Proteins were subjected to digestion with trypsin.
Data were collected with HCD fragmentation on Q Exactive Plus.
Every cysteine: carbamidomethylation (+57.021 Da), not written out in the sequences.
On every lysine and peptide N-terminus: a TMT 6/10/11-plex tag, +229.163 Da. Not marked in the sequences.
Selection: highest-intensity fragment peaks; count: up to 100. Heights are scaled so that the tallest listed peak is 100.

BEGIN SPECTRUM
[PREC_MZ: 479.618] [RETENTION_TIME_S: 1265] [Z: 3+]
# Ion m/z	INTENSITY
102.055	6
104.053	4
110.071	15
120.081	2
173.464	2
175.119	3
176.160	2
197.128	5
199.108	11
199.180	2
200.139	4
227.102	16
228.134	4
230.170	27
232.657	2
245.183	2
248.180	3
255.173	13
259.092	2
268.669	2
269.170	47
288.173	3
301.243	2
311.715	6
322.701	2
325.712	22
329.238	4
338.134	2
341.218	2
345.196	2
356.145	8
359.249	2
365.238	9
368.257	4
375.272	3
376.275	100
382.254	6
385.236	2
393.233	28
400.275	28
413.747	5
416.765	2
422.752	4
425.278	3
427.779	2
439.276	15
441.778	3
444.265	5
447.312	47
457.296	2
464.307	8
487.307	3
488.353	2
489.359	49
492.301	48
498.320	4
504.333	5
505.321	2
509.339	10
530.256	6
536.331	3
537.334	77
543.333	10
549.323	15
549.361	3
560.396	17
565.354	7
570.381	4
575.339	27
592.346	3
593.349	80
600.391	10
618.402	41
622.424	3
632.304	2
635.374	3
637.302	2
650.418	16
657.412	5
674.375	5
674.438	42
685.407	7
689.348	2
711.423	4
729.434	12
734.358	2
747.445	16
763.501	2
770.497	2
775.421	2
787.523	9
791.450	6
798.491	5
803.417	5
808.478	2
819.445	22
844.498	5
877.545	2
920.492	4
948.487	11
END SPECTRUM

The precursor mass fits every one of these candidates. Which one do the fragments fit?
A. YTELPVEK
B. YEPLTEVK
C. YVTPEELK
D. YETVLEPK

Candidate C.

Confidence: very high
Peak annotations:
* 102.055 = imm. E
* 199.108 = internal-TP
* 227.102 = internal-PE
* 230.170 = whole tag
* 245.183 = y2²⁺
* 259.092 = internal-EE
* 338.134 = internal-PEE-H2O
* 356.145 = internal-PEE
* 359.249 = y1-NH3
* 365.238 = a1
* 376.275 = y1
* 393.233 = b1
* 413.747 = y5-H2O²⁺
* 422.752 = y5²⁺
* 464.307 = a2
* 489.359 = y2
* 492.301 = b2
* 565.354 = a3
* 575.339 = b3-H2O
* 593.349 = b3
* 600.391 = y3-H2O
* 618.402 = y3
* 729.434 = y4-H2O
* 747.445 = y4
* 791.450 = a5
* 819.445 = b5
* 844.498 = y5
* 920.492 = a6
* 948.487 = b6
Probable second peptide in the scan: VAHLINIAK, charge 3, m/z 479.65; its peaks: b2 400.275, y2 447.312, b3 537.334, y3 560.396, b4 650.418, y4 674.438, b5 763.501, y5 787.523, b6 877.545